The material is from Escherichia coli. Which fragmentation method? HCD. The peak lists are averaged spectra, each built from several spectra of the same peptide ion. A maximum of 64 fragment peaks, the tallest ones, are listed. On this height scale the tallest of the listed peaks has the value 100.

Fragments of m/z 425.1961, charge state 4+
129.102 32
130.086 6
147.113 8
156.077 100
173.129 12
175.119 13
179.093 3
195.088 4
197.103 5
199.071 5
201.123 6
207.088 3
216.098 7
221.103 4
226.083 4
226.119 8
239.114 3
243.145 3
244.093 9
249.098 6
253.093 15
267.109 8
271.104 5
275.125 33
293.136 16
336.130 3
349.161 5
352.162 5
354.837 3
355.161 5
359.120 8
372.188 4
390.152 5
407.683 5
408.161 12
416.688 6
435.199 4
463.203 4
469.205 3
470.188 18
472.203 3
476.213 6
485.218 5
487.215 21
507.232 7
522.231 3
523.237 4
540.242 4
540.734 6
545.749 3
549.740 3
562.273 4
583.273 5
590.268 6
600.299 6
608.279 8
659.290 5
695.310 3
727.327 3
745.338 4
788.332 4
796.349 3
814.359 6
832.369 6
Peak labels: 156.077 = y1, 293.136 = y2, 408.161 = y3, 507.232 = y4, 608.279 = y5, 745.338 = y6, 832.369 = y7, 416.688 = y7(2+), 485.218 = y8(2+), 549.740 = y9(2+), 243.145 = b2, 372.188 = b3, 487.215 = b4, 600.299 = b5, 545.749 = b9(2+), 275.125 = y2-18, 390.152 = y3-18, 590.268 = y5-18, 727.327 = y6-18, 814.359 = y7-18, 407.683 = y7-18(2+), 476.213 = y8-18(2+), 540.734 = y9-18(2+), 226.119 = b2-17, 355.161 = b3-17, 470.188 = b4-17, 583.273 = b5-17, 173.129 = internal TV-28, 201.123 = internal TV, 216.098 = internal NE-28, 221.103 = internal HT-18, 226.083 = internal NE-18, 239.114 = internal HT, 244.093 = internal NE, 249.098 = internal EH-18, 253.093 = internal DH, 267.109 = internal EH, 352.162 = internal VDH, 359.120 = internal NED, 463.203 = internal HSHT, 472.203 = internal NEDI
Interpretation: KNEDIEHSHTVDHH
Assignment confidence: 99%
Modified residues: none
Molecular formula: C70H104N24O26
Theoretical neutral mass: 1696.7554 Da
Bond coverage: 12 of 13
Taxon: Escherichia coli
Residues the ladder does not order: K1-N2